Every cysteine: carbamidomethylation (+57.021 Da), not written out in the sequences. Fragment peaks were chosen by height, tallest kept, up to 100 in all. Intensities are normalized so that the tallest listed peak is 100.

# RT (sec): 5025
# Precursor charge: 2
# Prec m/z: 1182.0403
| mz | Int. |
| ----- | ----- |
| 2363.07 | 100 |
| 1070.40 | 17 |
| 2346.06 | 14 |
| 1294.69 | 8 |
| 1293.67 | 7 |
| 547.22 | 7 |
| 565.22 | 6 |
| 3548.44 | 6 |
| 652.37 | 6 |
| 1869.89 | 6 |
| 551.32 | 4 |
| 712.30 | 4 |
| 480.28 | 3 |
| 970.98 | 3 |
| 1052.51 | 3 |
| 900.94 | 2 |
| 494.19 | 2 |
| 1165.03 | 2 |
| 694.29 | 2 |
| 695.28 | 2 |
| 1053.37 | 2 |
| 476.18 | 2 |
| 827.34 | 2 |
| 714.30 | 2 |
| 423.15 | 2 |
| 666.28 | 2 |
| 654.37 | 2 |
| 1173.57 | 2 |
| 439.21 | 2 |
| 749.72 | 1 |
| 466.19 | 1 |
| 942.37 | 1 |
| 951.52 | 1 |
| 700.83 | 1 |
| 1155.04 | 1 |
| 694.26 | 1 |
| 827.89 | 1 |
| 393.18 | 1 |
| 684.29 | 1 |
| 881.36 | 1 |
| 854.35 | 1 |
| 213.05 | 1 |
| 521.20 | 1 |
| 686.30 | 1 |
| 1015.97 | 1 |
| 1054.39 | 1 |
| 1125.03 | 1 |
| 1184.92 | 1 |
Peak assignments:
- y4, 480.28
- y5 +A, 551.32
- y6 +T, 652.37
- y8 +WL, 951.52
- y12, 1293.67
- y17, 1869.89
- y18(2+) +A, 970.98
- y19(2+) +Y, 1052.51
- b4, 423.15
- b5 +A, 494.19
- b6 +A, 565.22
- b7 +F, 712.30
- b10 +DNE, 1070.40
- b5-H2O, 476.18
- b6-H2O, 547.22
- b7-H2O, 694.29
- b10-NH3, 1053.37
- a5, 466.19
- a7, 684.29
- precursor, 2363.07
- y12+i, 1294.69
Peptide: DGSYAAFDNEPSGTWLTAYVAK, probability 90%
Intensity explained: 77%
Bond coverage: 10 of 21
Observed mass: 2362.066 Da
Order not fixed by the main ion series: D1-S3, D8-E10, P11-T14, W15-L16, Y19-K22

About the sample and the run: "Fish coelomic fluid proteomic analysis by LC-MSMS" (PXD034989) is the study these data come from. The enzyme used for digestion was trypsin. The measurements were made on timsTOF Pro.